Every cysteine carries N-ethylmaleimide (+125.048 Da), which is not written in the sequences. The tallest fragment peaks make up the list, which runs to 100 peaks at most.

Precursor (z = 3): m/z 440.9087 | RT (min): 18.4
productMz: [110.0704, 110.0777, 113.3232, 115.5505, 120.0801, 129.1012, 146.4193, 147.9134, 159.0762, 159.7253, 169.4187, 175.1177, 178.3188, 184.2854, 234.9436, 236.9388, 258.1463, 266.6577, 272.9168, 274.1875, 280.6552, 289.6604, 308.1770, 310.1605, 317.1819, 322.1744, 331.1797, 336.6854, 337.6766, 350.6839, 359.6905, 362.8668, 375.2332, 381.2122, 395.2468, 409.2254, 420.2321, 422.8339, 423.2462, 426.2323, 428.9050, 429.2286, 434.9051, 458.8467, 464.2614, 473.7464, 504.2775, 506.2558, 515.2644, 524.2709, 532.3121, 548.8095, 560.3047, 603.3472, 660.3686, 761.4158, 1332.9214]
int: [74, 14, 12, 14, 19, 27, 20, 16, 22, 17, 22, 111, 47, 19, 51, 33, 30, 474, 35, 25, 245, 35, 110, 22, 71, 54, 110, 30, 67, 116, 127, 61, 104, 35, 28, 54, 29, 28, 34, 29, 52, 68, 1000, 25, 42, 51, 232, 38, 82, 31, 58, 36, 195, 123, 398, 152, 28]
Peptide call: RH(ox)LHTGVETVR (75%)
Peak identities:
y1 175.1177
y2 274.1875
y3 375.2332
y4 504.2775
y5 603.3472
y6 660.3686
y7 761.4158
y7^2 381.2122
b2 310.1605
b3 423.2462
b4 560.3047
b4^2 280.6552
b5^2 331.1797
b6^2 359.6905
b7^2 409.2254
b8^2 473.7464
b9^2 524.2709
b5-H2O^2 322.1744
b6-H2O^2 350.6839
b9-H2O^2 515.2644
a3 395.2468
a4 532.3121
precursor-H2O^3 434.9051
int TG 159.0762
int TGV 258.1463
immonium H 110.0704

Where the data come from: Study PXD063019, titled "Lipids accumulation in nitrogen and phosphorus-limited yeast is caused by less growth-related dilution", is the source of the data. Species listed for the study: Yarrowia lipolytica and Rhodotorula toruloides. Experimental condition: strain: IFO0880; material: cells; method: label-free data-dependent acquisition, Orbitrap Fusion Lumos. Proteins were subjected to digestion with trypsin. The peptide ions were fragmented by HCD.